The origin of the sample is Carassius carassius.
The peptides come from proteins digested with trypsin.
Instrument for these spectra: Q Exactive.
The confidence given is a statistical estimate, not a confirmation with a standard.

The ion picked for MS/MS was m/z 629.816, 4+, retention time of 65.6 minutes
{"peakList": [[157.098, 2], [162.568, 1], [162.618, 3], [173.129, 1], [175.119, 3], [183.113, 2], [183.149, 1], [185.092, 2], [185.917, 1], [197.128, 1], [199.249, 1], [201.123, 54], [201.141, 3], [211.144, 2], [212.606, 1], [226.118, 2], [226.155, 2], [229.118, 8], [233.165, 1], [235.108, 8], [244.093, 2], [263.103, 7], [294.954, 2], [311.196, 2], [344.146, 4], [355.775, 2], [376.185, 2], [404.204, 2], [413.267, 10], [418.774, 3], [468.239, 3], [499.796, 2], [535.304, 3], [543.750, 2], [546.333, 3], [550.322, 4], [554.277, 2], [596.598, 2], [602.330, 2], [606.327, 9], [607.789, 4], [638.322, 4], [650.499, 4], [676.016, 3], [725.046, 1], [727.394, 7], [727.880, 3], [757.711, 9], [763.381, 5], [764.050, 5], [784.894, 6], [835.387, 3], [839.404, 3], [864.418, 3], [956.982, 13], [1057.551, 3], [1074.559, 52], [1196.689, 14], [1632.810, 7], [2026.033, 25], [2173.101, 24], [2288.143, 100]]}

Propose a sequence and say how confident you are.
DIDFLSEKDHNKPLEEAMTKR
Posterior probability: 99%
Also possible: none

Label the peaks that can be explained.
  175.12 y1
  183.15 internal PL-CO
  201.12 a2
  211.14 internal PL
  226.16 internal KP
  229.12 b2
  235.11 internal DF-CO
  263.10 internal DF
  344.15 b3
  376.19 internal IDF
  535.30 y4
  638.32 y16^3
  676.02 y17^3
  725.05 y18^3
  763.38 y19^3
  784.89 y13^2
  864.42 y7
  956.98 y16^2
  1074.56 y9
  2026.03 y17
  2173.10 y18
  2288.14 y19

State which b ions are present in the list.
b2 and b3.